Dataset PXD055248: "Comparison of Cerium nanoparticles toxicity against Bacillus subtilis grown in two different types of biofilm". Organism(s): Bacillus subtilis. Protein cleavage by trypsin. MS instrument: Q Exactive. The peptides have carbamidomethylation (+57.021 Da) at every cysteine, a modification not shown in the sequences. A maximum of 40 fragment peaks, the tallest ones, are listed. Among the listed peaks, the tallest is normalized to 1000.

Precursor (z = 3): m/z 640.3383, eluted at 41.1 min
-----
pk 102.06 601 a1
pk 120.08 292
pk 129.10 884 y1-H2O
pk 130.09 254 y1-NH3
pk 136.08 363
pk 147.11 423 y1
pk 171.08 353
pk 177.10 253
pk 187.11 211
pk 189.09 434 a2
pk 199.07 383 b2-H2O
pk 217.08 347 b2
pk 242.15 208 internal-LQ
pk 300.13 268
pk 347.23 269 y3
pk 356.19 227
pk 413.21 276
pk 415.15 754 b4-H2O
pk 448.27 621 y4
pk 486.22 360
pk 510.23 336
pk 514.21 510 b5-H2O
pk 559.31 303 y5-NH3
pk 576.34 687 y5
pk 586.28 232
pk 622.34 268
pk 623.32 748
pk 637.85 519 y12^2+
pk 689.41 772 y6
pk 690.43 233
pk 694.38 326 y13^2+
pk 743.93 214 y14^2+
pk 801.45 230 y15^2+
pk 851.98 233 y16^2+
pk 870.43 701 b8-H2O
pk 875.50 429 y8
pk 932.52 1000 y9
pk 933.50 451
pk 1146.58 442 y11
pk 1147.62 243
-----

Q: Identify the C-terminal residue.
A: Lysine (K)

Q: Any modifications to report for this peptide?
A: None.

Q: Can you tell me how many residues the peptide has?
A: A total of 18 residues.

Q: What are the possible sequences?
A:
1) ESTDVIKDVGGELQTSIK [99%]

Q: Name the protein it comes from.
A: Uncharacterized membrane protein YhaH (yhaH, O07516), residues 68 to 85.

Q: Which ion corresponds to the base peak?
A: Assignment for m/z 932.52: y9, i.e. the last 9 residues (GGELQTSIK), charge 1+.